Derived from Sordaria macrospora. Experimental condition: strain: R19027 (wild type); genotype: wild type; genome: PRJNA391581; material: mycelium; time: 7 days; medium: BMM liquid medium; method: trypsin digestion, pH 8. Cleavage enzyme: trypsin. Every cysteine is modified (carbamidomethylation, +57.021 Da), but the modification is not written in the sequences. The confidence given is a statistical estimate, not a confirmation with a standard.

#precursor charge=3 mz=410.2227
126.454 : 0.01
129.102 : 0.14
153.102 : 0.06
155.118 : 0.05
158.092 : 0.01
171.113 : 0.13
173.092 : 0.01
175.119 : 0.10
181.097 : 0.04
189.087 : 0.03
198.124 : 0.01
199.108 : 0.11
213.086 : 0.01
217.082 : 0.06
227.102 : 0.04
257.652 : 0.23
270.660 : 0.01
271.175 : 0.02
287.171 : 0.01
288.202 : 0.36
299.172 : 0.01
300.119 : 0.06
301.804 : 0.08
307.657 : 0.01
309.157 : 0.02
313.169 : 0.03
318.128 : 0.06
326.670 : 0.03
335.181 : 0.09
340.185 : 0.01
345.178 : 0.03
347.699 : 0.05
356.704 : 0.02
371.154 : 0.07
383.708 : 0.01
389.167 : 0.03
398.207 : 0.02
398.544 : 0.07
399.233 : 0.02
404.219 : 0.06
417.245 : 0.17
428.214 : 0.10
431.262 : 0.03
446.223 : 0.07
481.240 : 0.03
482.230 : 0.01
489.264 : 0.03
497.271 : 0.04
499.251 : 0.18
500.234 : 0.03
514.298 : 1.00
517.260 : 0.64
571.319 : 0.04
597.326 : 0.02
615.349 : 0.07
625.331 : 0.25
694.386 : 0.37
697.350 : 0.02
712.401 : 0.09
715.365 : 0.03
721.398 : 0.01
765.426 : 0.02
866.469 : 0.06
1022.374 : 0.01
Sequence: KSETAPTPELR, probability 0.99
Mass error: +0.3 ppm; Source protein: Uncharacterized protein (SMACR_01089, A0A8S8ZFK4); Protein positions: 265-275; Protein's organism: Sordaria macrospora; Stretches of unproven order: K1-E3
Fragment assignments: 158.092 -> y1-NH3, 173.092 -> b3++, 175.119 -> y1, 189.087 -> SE-CO internal, 198.124 -> b2-H2O, 199.108 -> b2-NH3, 217.082 -> SE internal, 227.102 -> PE internal, 257.652 -> y4++, 271.175 -> y2-NH3, 288.202 -> y2, 299.172 -> y5-H2O++, 300.119 -> SET-H2O internal, 307.657 -> b6++, 318.128 -> SET internal, 340.185 -> PEL internal, 345.178 -> b3, 347.699 -> y6-H2O++, 356.704 -> y6++, 383.708 -> y7-NH3++, 389.167 -> SETA internal, 399.233 -> y3-H2O, 404.219 -> precursor-H2O+++, 417.245 -> y3, 428.214 -> b4-H2O, 446.223 -> b4, 489.264 -> a5, 497.271 -> y4-NH3, 499.251 -> b5-H2O, 500.234 -> b5-NH3, 514.298 -> y4, 517.260 -> b5, 597.326 -> y5-H2O, 615.349 -> y5, 694.386 -> y6-H2O, 697.350 -> b7-H2O, 712.401 -> y6, 715.365 -> b7, 765.426 -> y7-H2O, 866.469 -> y8-H2O